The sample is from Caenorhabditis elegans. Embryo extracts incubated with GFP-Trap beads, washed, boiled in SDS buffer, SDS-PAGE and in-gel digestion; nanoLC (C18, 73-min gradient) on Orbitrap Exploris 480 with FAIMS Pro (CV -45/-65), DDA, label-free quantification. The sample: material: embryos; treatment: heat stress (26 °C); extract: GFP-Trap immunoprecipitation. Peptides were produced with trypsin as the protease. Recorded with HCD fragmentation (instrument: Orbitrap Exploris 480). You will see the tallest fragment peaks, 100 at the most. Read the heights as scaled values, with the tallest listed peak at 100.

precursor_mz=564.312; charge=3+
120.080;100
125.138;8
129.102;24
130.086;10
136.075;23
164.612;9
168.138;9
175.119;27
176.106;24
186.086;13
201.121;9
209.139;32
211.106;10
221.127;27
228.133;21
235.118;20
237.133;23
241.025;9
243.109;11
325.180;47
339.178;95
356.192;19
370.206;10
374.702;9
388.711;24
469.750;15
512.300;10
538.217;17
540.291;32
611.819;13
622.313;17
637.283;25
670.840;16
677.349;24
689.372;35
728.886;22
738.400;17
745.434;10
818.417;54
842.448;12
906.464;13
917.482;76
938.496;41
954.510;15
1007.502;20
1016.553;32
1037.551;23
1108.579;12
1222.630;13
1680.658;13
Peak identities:
mz,ion
175.119,y1
738.400,y5
938.496,y7
469.750,y7^2
1037.551,y8
1108.579,y9
1222.630,y10
611.819,y10^2
228.133,b2
356.192,b3
211.106,b2-NH3
136.075,immonium Y
Best candidate: LNQINAVAEYK[+58.0055]LTR (very weak)